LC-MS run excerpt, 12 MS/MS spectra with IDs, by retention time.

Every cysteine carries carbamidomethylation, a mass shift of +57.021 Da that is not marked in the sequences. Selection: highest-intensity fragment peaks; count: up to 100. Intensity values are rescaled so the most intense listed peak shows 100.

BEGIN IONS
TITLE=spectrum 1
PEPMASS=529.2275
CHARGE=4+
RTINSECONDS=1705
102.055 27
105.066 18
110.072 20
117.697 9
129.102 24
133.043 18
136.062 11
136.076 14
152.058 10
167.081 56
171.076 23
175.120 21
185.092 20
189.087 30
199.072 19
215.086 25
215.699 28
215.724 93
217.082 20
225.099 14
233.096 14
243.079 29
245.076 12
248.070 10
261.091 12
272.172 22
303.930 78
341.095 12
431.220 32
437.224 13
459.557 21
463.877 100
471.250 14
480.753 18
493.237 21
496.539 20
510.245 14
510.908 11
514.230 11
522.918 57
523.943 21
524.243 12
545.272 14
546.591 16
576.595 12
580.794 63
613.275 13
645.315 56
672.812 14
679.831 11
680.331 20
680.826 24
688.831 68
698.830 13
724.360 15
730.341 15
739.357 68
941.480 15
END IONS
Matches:
1. EMESCTSEAERDGSGANKR: 99%
Chemical formula: C79H132N28O36S2 | Theoretical neutral mass: 2112.8800 Da | Error: +0.4 ppm | Protein: Proline dehydrogenase 1, mitochondrial (Prodh, Q9WU79) | Protein positions: 158-176 | Order not fixed by the main ion series: E1-M2, E3-C5, R11-K18
Ion assignments:
a1	102.055
imm(C(cam))	133.043
y1	175.120
a2	233.096
b2-H2O	243.079
b2	261.091
y13+++	459.557
y9++	480.753
y14+++	493.237
y10++	545.272
y11++	580.794
y12++	645.315
y13-H2O++	679.831
y13++	688.831
y14-H2O++	730.341
y14++	739.357

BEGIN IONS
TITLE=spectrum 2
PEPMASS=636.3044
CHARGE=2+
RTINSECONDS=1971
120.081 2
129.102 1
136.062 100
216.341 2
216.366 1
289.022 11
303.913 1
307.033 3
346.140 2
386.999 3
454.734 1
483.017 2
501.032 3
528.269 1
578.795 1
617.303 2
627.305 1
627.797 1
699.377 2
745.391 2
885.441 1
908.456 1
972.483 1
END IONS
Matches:
1. DTFYKEQQGR: 90%
Chemical formula: C55H82N16O19 | Theoretical neutral mass: 1270.5942 Da | Error: +0.0 ppm | Protein: MICOS complex subunit Mic25 (Chchd6, Q91VN4) | Protein positions: 190-199 | Order not fixed by the main ion series: E6-R10
Ion assignments:
imm(F)	120.081
b3-H2O	346.140
y7++	454.734
y8++	528.269
y9++	578.795
y5	617.303
precursor-H2O++	627.305
precursor-NH3++	627.797
y6	745.391
y7	908.456

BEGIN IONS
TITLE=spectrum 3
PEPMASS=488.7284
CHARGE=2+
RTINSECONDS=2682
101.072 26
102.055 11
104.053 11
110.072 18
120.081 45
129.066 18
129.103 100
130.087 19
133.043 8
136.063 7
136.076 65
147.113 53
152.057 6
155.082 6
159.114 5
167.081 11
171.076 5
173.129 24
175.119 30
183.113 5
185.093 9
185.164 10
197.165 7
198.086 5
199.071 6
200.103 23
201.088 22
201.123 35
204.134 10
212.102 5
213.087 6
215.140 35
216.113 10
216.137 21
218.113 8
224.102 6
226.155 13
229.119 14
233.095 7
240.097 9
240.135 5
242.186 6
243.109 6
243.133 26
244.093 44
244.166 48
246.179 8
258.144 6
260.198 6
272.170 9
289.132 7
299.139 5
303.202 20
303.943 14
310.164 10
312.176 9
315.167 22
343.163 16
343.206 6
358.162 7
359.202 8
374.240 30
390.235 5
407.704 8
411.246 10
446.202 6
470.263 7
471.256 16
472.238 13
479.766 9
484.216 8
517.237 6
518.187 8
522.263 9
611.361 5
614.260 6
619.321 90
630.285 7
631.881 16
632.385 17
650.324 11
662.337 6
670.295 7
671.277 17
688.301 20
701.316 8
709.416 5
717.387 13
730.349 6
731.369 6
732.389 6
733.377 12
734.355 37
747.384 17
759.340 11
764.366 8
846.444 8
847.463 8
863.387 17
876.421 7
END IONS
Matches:
1. QNPSGFGAQA: 90%
Chemical formula: C41H61N13O15 | Theoretical neutral mass: 975.4410 Da | Error: +1.3 ppm | Protein: UDP-glucose 4-epimerase (Gale, Q8R059) | Protein positions: 338-347 | Order not fixed by the main ion series: Q1-N2, P3-G5, F6-G7, Q9-A10
Ion assignments:
a1	101.072
imm(F)	120.081
y2-H2O	200.103
y2-NH3	201.088
y2	218.113
b2	243.109
b5	484.216
b6-NH3	614.260
b7-H2O	670.295
b7-NH3	671.277
b7	688.301
y8	734.355
b8	759.340

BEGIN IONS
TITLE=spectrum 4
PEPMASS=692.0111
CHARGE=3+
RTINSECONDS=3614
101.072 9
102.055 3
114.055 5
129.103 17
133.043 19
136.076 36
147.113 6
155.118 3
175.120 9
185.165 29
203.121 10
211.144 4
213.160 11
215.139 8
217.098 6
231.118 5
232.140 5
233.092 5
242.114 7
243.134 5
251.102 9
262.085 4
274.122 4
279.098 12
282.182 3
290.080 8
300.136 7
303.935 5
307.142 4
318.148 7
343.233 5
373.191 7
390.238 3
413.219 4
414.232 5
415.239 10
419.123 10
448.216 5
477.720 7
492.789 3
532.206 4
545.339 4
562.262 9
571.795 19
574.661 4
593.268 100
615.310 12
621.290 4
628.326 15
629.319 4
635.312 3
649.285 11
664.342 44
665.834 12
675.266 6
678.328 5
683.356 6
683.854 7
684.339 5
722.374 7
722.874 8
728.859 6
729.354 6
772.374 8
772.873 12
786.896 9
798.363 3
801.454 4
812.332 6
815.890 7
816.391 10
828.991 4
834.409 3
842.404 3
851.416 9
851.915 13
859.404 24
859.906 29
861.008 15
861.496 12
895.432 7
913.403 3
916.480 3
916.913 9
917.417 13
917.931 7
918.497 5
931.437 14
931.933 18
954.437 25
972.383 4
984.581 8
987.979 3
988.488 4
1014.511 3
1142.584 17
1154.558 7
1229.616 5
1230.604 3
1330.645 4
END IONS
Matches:
1. VLCEELTSPEDQQELKR: 99%
Chemical formula: C86H144N24O33S | Theoretical neutral mass: 2073.0048 Da | Error: +3.2 ppm | Protein: Nesprin-2 (Syne2, Q6ZWQ0) | Protein positions: 997-1013 | Order not fixed by the main ion series: P9-E10, E14-K16
Ion assignments:
imm(Q)	101.072
imm(E)	102.055
imm(C(cam))	133.043
y1	175.120
a2	185.165
b2	213.160
b3	373.191
y4	545.339
y9++	571.795
y10++	615.310
y15+++	621.290
y11++	665.834
y12++	722.374
y12++ 13C	722.874
y13++	786.896
y6	801.454
y14-H2O++	842.404
y14++	851.416
y14++ 13C	851.915
y7	916.480
y15++	931.437
y15++ 13C	931.933
y16++	987.979
y16++ 13C	988.488
y9	1142.584
y10	1229.616
y11	1330.645

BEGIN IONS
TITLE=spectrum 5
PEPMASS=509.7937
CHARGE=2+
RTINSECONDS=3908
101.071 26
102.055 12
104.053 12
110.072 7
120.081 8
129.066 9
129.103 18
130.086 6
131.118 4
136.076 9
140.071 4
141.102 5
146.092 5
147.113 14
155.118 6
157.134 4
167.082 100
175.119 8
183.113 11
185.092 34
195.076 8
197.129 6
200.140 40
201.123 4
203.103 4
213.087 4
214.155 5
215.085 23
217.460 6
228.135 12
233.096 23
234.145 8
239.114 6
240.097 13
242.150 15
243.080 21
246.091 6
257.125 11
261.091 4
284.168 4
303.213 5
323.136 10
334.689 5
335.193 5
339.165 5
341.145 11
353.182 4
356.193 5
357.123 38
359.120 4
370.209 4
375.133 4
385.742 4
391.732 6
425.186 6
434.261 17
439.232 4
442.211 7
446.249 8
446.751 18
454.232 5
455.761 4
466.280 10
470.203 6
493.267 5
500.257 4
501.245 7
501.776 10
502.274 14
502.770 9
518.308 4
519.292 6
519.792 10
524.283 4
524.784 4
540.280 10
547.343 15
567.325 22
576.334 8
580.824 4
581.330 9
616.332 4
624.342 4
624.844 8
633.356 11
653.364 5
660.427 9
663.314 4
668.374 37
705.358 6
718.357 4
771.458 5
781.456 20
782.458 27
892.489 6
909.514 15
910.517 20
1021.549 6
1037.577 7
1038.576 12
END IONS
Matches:
1. ETQLLSLSK: 90%
Chemical formula: C44H79N11O16 | Theoretical neutral mass: 1017.5706 Da | Error: +2.2 ppm | Protein: TATA element modulatory factor (Tmf1, B9EKI3) | Protein positions: 460-468 | Order not fixed by the main ion series: E1-Q3, S6-L7
Ion assignments:
imm(Q)	101.071
a1	102.055
y1-H2O	129.103
y1-NH3	130.086
y1	147.113
a2	203.103
b2-H2O	213.087
y2	234.145
b3-H2O	341.145
y7-H2O++	385.742
y4	434.261
b4-H2O	454.232
y5	547.343
y6	660.427
y7-NH3	771.458
Likely interfering peptide: EMNIQQLTTYRK, charge 3, m/z 508.93; its peaks: b2 261.091, y2 303.213, b3 375.133, y3 466.280, y4 567.325, y5 668.374, y6 781.456, y7 909.514, y8 1037.577

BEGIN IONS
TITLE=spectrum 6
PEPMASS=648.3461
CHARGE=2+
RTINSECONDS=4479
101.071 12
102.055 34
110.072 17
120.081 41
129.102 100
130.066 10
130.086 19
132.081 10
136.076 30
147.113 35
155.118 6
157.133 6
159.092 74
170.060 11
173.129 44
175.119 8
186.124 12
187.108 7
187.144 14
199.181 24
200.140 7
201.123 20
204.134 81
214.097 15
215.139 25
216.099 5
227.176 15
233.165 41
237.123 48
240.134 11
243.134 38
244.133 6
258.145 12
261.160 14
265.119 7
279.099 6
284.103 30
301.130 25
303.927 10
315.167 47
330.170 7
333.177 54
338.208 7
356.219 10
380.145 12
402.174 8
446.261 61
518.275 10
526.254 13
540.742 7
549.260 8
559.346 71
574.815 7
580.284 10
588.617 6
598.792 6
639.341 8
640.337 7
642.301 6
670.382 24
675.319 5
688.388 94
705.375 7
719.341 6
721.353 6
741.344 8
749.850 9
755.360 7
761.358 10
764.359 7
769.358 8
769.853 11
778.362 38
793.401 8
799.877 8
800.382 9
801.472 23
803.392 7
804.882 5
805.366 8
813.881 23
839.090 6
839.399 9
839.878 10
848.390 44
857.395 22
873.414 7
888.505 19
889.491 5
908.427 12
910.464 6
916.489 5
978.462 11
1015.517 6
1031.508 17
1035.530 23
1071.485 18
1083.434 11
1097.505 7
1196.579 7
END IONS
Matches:
1. FLSDKWMLQK: 99%
Chemical formula: C61H94N14O15S | Theoretical neutral mass: 1294.6744 Da | Error: +2.5 ppm | Protein: Cystathionine beta-synthase (Cbs, Q91WT9) | Protein positions: 382-391 | Order not fixed by the main ion series: S3-K5, W6-M7, L8-Q9
Ion assignments:
imm(Q)	101.071
imm(F)	120.081
y1-H2O	129.102
y1-NH3	130.086
y1	147.113
imm(W)	159.092
a2	233.165
y2-NH3	258.145
b2	261.160
y9++	574.815
precursor-H2O++	639.341
y5	705.375
b7	908.427
y8	1035.530

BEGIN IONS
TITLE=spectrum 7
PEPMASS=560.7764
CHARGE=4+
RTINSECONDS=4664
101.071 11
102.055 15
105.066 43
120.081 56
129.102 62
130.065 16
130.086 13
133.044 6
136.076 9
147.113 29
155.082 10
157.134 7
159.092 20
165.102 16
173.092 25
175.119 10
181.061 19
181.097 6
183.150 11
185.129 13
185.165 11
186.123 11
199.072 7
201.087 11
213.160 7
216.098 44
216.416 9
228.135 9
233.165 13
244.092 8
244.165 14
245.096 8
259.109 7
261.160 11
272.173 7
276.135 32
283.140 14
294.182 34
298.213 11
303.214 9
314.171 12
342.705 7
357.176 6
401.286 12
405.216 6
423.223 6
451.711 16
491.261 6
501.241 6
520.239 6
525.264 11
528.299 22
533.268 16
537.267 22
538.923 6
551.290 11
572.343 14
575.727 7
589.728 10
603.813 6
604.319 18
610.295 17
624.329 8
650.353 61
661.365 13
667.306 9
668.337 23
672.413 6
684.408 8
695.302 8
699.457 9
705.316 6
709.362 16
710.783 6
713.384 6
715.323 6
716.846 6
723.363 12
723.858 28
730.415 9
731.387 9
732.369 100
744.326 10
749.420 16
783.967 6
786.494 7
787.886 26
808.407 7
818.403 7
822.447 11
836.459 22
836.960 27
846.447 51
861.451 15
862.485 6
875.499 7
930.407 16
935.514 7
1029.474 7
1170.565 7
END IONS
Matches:
1. KGFTTCIVTNNWLDDGDKR: 90%
Chemical formula: C96H150N28O32S | Theoretical neutral mass: 2239.0692 Da | Error: +3.3 ppm | Protein: Bifunctional epoxide hydrolase 2 (Ephx2, P34914) | Protein positions: 115-133 | Order not fixed by the main ion series: K1-G2, F3-I7, T9-W12, G16-D17
Ion assignments:
imm(F)	120.081
imm(C(cam))	133.044
y4+++	159.092
y1	175.119
b2	186.123
y2	303.214
b11-NH3++	610.295
y11++	667.306
y6	705.316
y12++	716.846
b7	808.407
y7	818.403
Likely interfering peptide: SQQERDWVLNEFK, charge 3, m/z 560.28; its peaks: y1 147.113, b2 216.098, y2 294.182, y3 423.223, y4 537.267, y5 650.353, b6 744.326, y6 749.420, b7 930.407, b8 1029.474

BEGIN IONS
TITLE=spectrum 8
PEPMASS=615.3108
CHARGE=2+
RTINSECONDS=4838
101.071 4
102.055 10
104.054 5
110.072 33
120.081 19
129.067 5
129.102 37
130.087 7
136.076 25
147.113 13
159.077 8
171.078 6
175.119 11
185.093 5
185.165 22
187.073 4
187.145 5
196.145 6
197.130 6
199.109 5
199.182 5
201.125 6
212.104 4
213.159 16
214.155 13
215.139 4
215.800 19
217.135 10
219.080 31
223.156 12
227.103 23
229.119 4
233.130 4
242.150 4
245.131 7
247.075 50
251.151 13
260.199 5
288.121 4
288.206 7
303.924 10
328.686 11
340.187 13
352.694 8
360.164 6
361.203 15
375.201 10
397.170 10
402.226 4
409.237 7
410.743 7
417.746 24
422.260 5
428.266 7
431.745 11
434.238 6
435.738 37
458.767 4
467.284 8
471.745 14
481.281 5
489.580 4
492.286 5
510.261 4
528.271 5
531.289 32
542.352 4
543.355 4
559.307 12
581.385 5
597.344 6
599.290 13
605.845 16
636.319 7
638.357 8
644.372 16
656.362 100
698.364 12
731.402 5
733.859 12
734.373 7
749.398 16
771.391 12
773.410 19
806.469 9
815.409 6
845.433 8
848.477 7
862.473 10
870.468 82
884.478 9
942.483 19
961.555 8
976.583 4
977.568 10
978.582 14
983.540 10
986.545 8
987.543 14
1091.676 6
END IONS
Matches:
1. DMLPELPSATR: 90%
Chemical formula: C52H88N14O18S | Theoretical neutral mass: 1228.6122 Da | Error: -4.2 ppm | Protein: Glutamyl-tRNA(Gln) amidotransferase subunit B, mitochondrial (Gatb, Q99JT1) | Protein positions: 371-381 | Order not fixed by the main ion series: D1-M2, S8-T10
Ion assignments:
imm(E)	102.055
imm(M)	104.054
y1	175.119
a2	219.080
b2	247.075
internal LPE	340.187
b3	360.164
y4	434.238
y8++	435.738
y9++	492.286
y5	531.289
y6	644.372
y7	773.410
y8	870.468
y9	983.540

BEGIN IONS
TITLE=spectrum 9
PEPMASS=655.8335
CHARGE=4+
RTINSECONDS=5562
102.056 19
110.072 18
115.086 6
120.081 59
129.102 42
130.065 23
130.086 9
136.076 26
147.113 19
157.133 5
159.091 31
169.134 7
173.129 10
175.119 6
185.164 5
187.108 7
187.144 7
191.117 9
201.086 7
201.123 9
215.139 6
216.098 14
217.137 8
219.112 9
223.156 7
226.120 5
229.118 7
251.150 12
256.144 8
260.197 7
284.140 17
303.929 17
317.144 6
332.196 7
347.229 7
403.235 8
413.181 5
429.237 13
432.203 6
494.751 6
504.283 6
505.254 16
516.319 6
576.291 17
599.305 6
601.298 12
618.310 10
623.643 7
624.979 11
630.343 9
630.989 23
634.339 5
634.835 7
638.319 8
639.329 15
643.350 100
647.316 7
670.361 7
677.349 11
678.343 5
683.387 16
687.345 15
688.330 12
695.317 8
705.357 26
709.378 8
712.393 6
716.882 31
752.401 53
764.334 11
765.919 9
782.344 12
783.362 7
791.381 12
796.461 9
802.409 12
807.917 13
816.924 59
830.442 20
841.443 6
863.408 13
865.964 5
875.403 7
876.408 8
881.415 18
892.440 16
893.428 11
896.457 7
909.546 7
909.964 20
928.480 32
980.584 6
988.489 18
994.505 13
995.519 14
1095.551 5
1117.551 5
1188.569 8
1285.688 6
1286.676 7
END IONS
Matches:
1. KFDLNSPWEAFPAYRQPPESLK: 90%
Chemical formula: C123H178N30O34 | Theoretical neutral mass: 2619.3122 Da | Error: -2.8 ppm | Protein: NADH dehydrogenase [ubiquinone] iron-sulfur protein 3, mitochondrial (Ndufs3, Q9DCT2) | Protein positions: 231-252 | Order not fixed by the main ion series: K1-L4, N5-S6, P12-E19
Ion assignments:
imm(E)	102.056
imm(F)	120.081
y1-H2O	129.102
y1-NH3	130.086
imm(Y)	136.076
y1	147.113
imm(W)	159.091
internal SL-CO	173.129
internal AF-CO	191.117
internal EA	201.086
internal SL	201.123
internal AF	219.112
internal QP	226.120
internal DL	229.118
internal PW-CO	256.144
y2	260.197
internal PW	284.140
y3	347.229
internal PWE	413.181
y11+++	429.237
b8++	494.751
b4	504.283
b5-NH3	601.298
y11-H2O++	634.339
y11-NH3++	634.835
y16+++	639.329
y11++	643.350
b6-H2O	687.345
b6-NH3	688.330
b6	705.357
y12++	716.882
y13++	752.401
b7	802.409
y14-H2O++	807.917
y14++	816.924
y15++	909.964
b8	988.489
b10	1188.569
y11	1285.688

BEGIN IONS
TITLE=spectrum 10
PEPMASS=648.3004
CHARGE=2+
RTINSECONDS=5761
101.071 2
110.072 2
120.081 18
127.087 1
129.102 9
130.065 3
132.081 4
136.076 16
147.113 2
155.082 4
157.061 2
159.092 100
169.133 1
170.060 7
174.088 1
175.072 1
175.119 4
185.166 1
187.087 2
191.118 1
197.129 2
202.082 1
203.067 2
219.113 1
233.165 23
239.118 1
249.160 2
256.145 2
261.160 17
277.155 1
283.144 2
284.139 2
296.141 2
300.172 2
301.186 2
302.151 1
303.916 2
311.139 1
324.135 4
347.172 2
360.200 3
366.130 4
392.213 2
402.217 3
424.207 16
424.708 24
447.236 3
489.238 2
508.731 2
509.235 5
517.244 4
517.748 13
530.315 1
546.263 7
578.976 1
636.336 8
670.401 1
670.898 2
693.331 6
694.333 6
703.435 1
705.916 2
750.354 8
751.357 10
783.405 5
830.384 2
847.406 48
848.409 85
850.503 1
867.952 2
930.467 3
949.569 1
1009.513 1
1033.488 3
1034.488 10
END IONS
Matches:
1. SDYFFPFSTGK: 90%
Chemical formula: C63H82N12O18 | Theoretical neutral mass: 1294.5870 Da | Error: -0.6 ppm | Order not fixed by the main ion series: S1-D2, P6-F7, S8-G10
Ion assignments:
imm(F)	120.081
y1-H2O	129.102
imm(Y)	136.076
y1	147.113
a2	175.072
b2	203.067
b3	366.130
y4	392.213
y6	636.336
y7	783.405
y8	930.467
Likely interfering peptide: FLWPGFGENAR, charge 2, m/z 647.32; its peaks: y1 175.119, b2 261.160, y3 360.200, b3 447.236, y5 546.263, y6 693.331, y7 750.354, y8 847.406, y9 1033.488

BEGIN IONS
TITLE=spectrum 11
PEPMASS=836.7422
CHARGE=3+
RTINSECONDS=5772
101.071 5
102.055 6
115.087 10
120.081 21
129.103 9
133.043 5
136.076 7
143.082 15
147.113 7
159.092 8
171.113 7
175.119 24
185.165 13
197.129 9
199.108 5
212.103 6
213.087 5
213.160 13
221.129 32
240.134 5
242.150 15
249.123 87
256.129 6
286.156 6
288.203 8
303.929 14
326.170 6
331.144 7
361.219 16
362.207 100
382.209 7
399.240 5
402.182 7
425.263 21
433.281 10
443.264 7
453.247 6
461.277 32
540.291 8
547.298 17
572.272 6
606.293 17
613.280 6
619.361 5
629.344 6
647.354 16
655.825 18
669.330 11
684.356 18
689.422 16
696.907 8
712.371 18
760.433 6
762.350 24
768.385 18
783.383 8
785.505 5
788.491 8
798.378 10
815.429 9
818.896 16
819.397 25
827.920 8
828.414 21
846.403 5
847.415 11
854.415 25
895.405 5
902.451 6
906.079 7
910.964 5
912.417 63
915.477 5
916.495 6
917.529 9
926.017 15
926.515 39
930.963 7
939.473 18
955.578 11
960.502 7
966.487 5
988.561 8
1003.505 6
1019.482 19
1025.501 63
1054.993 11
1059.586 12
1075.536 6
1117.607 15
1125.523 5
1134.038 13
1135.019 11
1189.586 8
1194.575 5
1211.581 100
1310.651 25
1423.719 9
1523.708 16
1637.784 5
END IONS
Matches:
1. AAVGTACGLALGNYNDLYHWSVR: 99%
Chemical formula: C111H166N32O33S | Theoretical neutral mass: 2507.2016 Da | Error: +1.3 ppm | Protein: Acetoacetyl-CoA synthetase (Aacs, Q9D2R0) | Protein positions: 34-56 | Order not fixed by the main ion series: G4-T5, G12-Y14, S21-V22
Ion assignments:
a2	115.087
imm(C(cam))	133.043
imm(Y)	136.076
b2	143.082
imm(W)	159.092
y1	175.119
b3	242.150
internal CGL	331.144
y3	361.219
b5-H2O	382.209
internal ACGL	402.182
b6-H2O	453.247
y4	547.298
b7-H2O	613.280
y5	684.356
y12++	762.350
b9-H2O	783.383
y13++	818.896
y13++ 13C	819.397
y6	847.415
y14++	854.415
y15-NH3++	902.451
y15++	910.964
y16-NH3++	930.963
y16++	939.473
y7	960.502
y17++	1019.482
y18++	1054.993
y8	1075.536
y20-NH3++	1125.523
y20++	1134.038
y9	1189.586
y12	1523.708
Likely interfering peptide: TFLVWINEEDHLR, charge 2, m/z 836.43; its peaks: b2 249.123, y2 288.203, b3 362.207, y3 425.263, b4 461.277, y4 540.291, b5 647.354, y5 669.330, y6 798.378, y7 912.417, y8 1025.501, y9 1211.581, y10 1310.651

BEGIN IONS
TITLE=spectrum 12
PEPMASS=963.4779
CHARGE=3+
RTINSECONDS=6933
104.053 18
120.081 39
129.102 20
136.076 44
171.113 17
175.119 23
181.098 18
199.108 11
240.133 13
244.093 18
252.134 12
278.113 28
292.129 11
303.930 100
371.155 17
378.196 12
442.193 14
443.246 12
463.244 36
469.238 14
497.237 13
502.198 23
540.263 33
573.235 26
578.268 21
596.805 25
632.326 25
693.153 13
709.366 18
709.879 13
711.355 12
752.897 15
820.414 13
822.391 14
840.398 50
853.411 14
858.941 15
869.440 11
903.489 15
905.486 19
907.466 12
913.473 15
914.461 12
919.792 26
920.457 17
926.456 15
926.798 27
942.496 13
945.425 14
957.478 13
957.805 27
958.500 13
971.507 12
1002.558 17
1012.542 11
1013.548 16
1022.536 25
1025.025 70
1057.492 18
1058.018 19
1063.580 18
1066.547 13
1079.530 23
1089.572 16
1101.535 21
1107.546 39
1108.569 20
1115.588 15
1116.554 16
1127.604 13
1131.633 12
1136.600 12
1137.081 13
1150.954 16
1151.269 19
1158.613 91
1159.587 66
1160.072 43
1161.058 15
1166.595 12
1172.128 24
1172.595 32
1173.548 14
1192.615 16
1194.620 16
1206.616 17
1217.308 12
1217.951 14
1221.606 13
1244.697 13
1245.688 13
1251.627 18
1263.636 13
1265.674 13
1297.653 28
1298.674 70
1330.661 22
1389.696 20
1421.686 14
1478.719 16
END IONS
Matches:
1. MPGTDAPGIPAALAFGSQVSDTLLDCRK: 98%
Chemical formula: C124H202N34O41S2 | Theoretical neutral mass: 2887.4208 Da | Error: -3.1 ppm | Protein: Dynactin subunit 1 (Dctn1, O08788) | Protein positions: 805-832 | Order not fixed by the main ion series: M1-P2, G3-T4, P7-I9, P10-A12, S17-Q18, S20-D21, T22-L24, C26-K28
Ion assignments:
imm(M)	104.053
imm(F)	120.081
y1-H2O	129.102
internal PAA	240.133
internal FGS	292.129
internal PGTD	371.155
internal PGTDA	442.193
internal DTLL	443.246
y3	463.244
b5	502.198
b6	573.235
y4	578.268
y12++	711.355
b9-H2O	822.391
b9	840.398
y7	905.486
precursor-H2O+++	957.478
precursor-NH3+++	957.805
y19++	1025.025
b12	1079.530
y9	1107.546
y22++	1158.613
b13	1192.615
y10	1206.616
y24++	1251.627
b14	1263.636
y26++	1330.661
y12	1421.686
y13	1478.719

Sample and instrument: This sample is of Mus musculus origin. The sample: genotype: wild type; health: healthy. Enzyme used for proteolysis: trypsin. Spectra were recorded on Q Exactive HF-X using HCD fragmentation.